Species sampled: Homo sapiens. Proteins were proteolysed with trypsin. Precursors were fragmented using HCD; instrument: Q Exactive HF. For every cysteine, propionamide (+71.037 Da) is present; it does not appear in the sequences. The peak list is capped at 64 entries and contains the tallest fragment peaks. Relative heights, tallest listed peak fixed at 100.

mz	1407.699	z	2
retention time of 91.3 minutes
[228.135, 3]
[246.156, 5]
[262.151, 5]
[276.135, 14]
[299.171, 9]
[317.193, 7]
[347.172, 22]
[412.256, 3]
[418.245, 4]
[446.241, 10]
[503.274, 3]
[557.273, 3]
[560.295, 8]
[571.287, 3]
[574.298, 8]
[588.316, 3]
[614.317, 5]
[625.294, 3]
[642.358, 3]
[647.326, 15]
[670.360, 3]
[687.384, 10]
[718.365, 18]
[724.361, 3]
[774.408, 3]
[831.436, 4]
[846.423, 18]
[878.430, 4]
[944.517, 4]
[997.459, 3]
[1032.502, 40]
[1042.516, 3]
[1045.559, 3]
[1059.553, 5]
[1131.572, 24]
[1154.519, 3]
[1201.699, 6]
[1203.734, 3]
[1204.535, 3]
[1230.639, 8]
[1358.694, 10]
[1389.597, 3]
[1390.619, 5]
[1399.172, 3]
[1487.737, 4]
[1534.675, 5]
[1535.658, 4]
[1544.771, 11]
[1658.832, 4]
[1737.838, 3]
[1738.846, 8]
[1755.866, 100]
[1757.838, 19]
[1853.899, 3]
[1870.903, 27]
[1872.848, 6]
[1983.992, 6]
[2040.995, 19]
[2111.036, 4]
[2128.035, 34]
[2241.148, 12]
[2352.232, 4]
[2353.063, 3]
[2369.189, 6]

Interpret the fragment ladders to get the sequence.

Precursor m/z = 1407.699, charge = 2+, neutral mass = 2813.383 Da.

We read the y series from the C-terminus, starting from water plus a proton (19.018):
y2 246.156: +227.138 = a gap that could be A + R, or L/I + N, or Q + V
y3 317.193: +71.037 = A
y4 503.274: +186.081 = W
y5 560.295: +57.021 = G
y6 647.326: +87.031 = S
y7 718.365: +71.039 = A
y8 846.423: +128.058 = Q
y9 1032.502: +186.079 = W
y10 1131.572: +99.070 = V
y11 1230.639: +99.067 = V
y12 1358.694: +128.055 = Q
y13 1487.737: +129.043 = E
y14 1544.771: +57.034 = G
y15 1658.832: +114.061 = N
y16 1755.866: +97.034 = P
y17 1870.903: +115.037 = D
y18 1983.992: +113.089 = L/I
y19 2040.995: +57.003 = G
y20 2128.035: +87.040 = S
y22 2369.189: +241.154 = a gap that could be L/I + Q
Whole peptide (MH+) minus the last y ion: 445.20 = an unread stretch

Reading from the N-terminal end, the b series starts at a proton (1.007):
b2 276.135: +275.128 = a gap that could be F + Q, or K + M(+15.99)
b3 347.172: +71.037 = A
b4 446.241: +99.069 = V
b5 574.298: +128.057 = Q
b6 687.384: +113.086 = L/I
b7 774.408: +87.024 = S
b8 831.436: +57.028 = G
b9 944.517: +113.081 = L/I
b10 1059.553: +115.036 = D

The steps fix [275.128]AVQLSGLDPNGEQVVWQASGWA[227.138], where a mass stands for residues that they leave open. Mass does not tell L from I, so L stands for either.

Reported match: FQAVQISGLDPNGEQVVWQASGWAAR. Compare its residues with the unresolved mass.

FQ accounts for the 275.128 gap (calc. 275.127).
AR accounts for the 227.138 gap (calc. 227.138).
Its calculated mass is 2813.389 Da, and the precursor gives 2813.383.

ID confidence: very strong
Matched peaks: 228.135: internal VQ; 246.156: y2; 276.135: b2; 299.171: internal QAV; 317.193: y3; 347.172: b3; 412.256: internal AVQI; 418.245: a4; 446.241: b4; 503.274: y4; 557.273: b5-NH3; 560.295: y5; 574.298: b5; 625.294: internal PNGEQV; 647.326: y6; 670.360: b6-NH3; 687.384: b6; 718.365: y7; 774.408: b7; 831.436: b8; 846.423: y8; 878.430: y16++; 944.517: b9; 1032.502: y9; 1042.516: b10-NH3; 1059.553: b10; 1131.572: y10; 1230.639: y11; 1358.694: y12; 1399.172: parent-NH3++; 1487.737: y13; 1544.771: y14; 1658.832: y15; 1737.838: y16-H2O; 1738.846: y16-NH3; 1755.866: y16; 1870.903: y17; 1983.992: y18; 2040.995: y19; 2128.035: y20; 2369.189: y22